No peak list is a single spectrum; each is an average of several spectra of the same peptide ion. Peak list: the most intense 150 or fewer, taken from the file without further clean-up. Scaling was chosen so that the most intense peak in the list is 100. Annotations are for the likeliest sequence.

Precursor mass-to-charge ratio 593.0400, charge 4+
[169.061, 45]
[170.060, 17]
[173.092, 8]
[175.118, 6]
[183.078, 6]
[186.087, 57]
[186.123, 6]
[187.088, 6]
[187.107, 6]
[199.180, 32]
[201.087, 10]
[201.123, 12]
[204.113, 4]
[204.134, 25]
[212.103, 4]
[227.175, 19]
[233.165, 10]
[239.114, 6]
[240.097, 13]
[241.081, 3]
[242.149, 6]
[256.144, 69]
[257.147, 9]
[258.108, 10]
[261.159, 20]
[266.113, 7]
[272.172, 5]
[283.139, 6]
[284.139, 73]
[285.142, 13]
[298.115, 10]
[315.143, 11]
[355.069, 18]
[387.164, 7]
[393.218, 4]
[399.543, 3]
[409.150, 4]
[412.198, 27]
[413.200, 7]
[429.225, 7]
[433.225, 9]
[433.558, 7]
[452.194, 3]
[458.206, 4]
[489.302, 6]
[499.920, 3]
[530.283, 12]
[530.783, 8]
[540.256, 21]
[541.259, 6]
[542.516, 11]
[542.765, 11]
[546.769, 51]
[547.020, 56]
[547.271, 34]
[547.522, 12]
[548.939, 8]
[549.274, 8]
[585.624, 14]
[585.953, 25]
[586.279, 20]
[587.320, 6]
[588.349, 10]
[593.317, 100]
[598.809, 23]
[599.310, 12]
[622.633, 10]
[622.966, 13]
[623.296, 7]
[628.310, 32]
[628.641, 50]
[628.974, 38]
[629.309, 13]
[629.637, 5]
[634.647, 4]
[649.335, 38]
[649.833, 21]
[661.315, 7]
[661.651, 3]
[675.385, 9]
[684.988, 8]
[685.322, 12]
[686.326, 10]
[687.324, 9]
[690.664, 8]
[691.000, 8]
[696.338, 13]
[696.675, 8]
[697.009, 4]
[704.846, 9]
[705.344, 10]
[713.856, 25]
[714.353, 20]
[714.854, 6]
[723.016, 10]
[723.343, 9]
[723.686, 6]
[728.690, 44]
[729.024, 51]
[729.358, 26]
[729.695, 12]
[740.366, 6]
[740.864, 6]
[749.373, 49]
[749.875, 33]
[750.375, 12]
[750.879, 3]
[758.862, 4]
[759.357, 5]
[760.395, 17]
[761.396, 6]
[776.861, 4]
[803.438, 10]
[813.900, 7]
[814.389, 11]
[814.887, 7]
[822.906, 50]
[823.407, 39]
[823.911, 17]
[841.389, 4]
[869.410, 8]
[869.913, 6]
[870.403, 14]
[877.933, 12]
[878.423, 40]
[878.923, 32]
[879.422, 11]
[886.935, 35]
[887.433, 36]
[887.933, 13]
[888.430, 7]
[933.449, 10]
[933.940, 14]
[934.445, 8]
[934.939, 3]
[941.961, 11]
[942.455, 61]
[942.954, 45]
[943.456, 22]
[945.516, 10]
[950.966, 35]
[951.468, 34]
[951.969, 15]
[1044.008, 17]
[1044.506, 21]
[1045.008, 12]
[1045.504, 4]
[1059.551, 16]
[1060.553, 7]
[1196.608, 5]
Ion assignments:
| m/z | ion |
|---|---|
| 284.139 | int. PW |
| 256.144 | int. PW-CO |
| 942.455 | y16-NH3^2 |
| 186.087 | b2 |
| 547.020 | y18^4 isotope |
| 546.769 | y18^4 |
| 729.024 | y18^3 isotope |
| 822.906 | y14^2 |
| 749.373 | y13^2 |
| 169.061 | b2-NH3 |
| 942.954 | y16-NH3^2 isotope |
| 728.690 | y18^3 |
| 878.423 | y15-NH3^2 |
| 823.407 | y14^2 isotope |
| 649.335 | y11^2 |
| 887.433 | y15^2 isotope |
| 886.935 | y15^2 |
| 950.966 | y16^2 |
| 951.468 | y16^2 isotope |
| 547.271 | y18^4 2nd isotope |
| 749.875 | y13^2 isotope |
| 878.923 | y15-NH3^2 isotope |
| 412.198 | int. PWQ |
| 729.358 | y18^3 2nd isotope |
| 713.856 | y12^2 |
| 204.134 | y2 |
| 598.809 | y10^2 |
| 943.456 | y16-NH3^2 2nd isotope |
| 540.256 | int. PWQQ |
| 1044.506 | y17^2 isotope |
| 649.833 | y11^2 isotope |
| 714.353 | y12^2 isotope |
| 1044.008 | y17^2 |
| 823.911 | y14^2 2nd isotope |
| 760.395 | y7 |
| 1059.551 | y9 |
| 951.969 | y16^2 2nd isotope |
| 887.933 | y15^2 2nd isotope |
| 285.142 | int. PW isotope |
| 696.338 | y17^3 |
| 750.375 | y13^2 2nd isotope |
| 547.522 | y18^4 3rd isotope |
| 599.310 | y10^2 isotope |
| 1045.008 | y17^2 2nd isotope |
| 530.283 | y9^2 |
| 729.695 | y18^3 3rd isotope |
| 877.933 | y15-H2O^2 |
| 879.422 | y15-NH3^2 2nd isotope |
| 941.961 | y16-H2O^2 |
| 315.143 | int. WQ |
| 814.389 | y14-NH3^2 |
| 588.349 | y5 |
| 705.344 | y12-NH3^2 |
| 945.516 | y8 |
| 201.087 | int. AE |
| 687.324 | int. PWQQF |
| 704.846 | y12-H2O^2 |
| 257.147 | int. PW-CO isotope |
| 433.225 | y11^3 |
| 549.274 | y14^3 isotope |
| 530.783 | y9^2 isotope |
| 696.675 | y17^3 isotope |
| 173.092 | int. AE-CO |
| 548.939 | y14^3 |
| 433.558 | y11^3 isotope |
| 413.200 | int. PWQ isotope |
| 266.113 | b3-NH3 |
| 888.430 | y15^2 3rd isotope |
| 814.887 | y14-NH3^2 isotope |
| 1060.553 | y9 isotope |
| 813.900 | y14-H2O^2 |
| 186.123 | y2-H2O |
| 239.114 | int. TH |
| 187.088 | b2 isotope |
| 187.107 | y2-NH3 |
| 761.396 | y7 isotope |
| 740.366 | y13-H2O^2 |
| 541.259 | int. PWQQ isotope |
| 714.854 | y12^2 2nd isotope |
| 283.139 | b3 |
| 183.078 | int. AE-H2O |
| 740.864 | y13-H2O^2 isotope |
| 1196.608 | y10 |
| 697.009 | y17^3 2nd isotope |
| 212.103 | int. NP |
| 1045.504 | y17^2 3rd isotope |
| 499.920 | y13^3 |
| 452.194 | b4-NH3 |
| 750.879 | y13^2 3rd isotope |
| 399.543 | y10^3 |
Best candidate: ANPWQQFAETHNK(cam)GDRVEGK (confidence 75%); else ANPWQQFAETHNKGD(cam)RVEGK (confidence 20%)

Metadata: Sample origin: Escherichia coli. Fragmentation method: HCD.